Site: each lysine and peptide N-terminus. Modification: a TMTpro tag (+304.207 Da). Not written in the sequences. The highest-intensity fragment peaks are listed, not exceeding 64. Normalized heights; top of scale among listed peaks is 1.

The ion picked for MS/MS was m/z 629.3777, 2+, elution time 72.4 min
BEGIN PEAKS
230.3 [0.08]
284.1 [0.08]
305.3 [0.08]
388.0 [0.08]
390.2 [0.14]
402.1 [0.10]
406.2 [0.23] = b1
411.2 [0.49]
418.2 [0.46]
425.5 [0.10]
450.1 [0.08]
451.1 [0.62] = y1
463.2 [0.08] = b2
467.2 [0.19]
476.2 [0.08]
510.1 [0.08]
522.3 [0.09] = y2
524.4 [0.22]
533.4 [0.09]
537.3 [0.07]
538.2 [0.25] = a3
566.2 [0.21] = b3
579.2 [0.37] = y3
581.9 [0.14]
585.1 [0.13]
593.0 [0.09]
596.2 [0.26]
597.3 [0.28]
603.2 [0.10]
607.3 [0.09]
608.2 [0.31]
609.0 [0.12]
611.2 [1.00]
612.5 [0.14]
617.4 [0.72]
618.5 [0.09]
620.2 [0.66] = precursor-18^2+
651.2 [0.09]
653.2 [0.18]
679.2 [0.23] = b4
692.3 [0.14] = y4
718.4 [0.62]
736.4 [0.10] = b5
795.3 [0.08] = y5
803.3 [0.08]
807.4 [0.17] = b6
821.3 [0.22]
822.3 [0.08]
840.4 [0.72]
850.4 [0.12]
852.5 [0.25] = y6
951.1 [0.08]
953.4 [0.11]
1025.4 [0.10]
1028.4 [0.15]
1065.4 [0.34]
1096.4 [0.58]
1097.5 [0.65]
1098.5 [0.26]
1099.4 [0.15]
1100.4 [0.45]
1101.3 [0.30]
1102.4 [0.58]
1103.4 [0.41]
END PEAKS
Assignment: TGCIGAK 0.99
PTMs: only the fixed ones | Chemical formula: C42[13C]14H98N10[15N]4O15S | Error: +0.0 ppm | Bonds covered: 6 of 6 | From protein: Large ribosomal subunit protein uL5 (RPL11, P62913) | Protein positions: 148-154 | Organism: Homo sapiens | Measured neutral mass: 1256.741 Da | Order taken from the database: none

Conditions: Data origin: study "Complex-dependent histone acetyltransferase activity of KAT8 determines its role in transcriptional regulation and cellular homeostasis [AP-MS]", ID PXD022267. Species of origin: Homo sapiens. Sample details: strain: THP-1; material: cells, anti-FLAG immunoprecipitate; treatment: anti-FLAG pull-down; mixed bait: parental, FLAG-KANSL2, FLAG-KANSL3, FLAG-KAT8. Digestion was done with trypsin. Mass spectrometer Orbitrap Fusion Lumos, fragmentation CID. Expect fragment mass errors of up to 0.5 m/z.